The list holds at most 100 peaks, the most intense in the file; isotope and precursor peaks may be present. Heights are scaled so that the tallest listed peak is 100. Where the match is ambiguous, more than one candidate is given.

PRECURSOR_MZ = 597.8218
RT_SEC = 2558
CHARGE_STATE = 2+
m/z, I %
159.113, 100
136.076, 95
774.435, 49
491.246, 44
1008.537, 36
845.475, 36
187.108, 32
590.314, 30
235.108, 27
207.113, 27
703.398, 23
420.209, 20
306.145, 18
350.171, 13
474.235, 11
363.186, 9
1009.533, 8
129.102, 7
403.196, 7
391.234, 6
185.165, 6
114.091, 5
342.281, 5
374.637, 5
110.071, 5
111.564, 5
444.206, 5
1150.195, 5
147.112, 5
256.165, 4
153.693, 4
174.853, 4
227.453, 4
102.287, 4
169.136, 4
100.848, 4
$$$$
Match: SVYAALVAGSEK, almost certain, 99%
Chemical formula: C53H87N13O18; Monoisotopic mass: 1193.6292 Da; Precursor mass error: -0.1 ppm; Intensity explained: 90%; Bonds covered: 9 of 11; Precursor neutral mass: 1193.629 Da; Order taken from the database: S1-V2, S10-E11
Peak identities:
m/z 159.113: a2
m/z 136.076: imm(Y)
m/z 774.435: y8
m/z 491.246: y5
m/z 1008.537: y10
m/z 845.475: y9
m/z 187.108: b2
m/z 590.314: y6
m/z 235.108: int. YA
m/z 207.113: int. YA-CO
m/z 703.398: y7
m/z 420.209: y4
m/z 306.145: int. YAA
m/z 350.171: b3
m/z 474.235: b5-H2O
m/z 363.186: y3
m/z 1009.533: y10 M+1
m/z 129.102: y1-H2O
m/z 403.196: b4-H2O
m/z 147.112: y1
m/z 256.165: int. AAL

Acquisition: Digestion was done with trypsin. MS/MS on Q Exactive, fragmentation by HCD.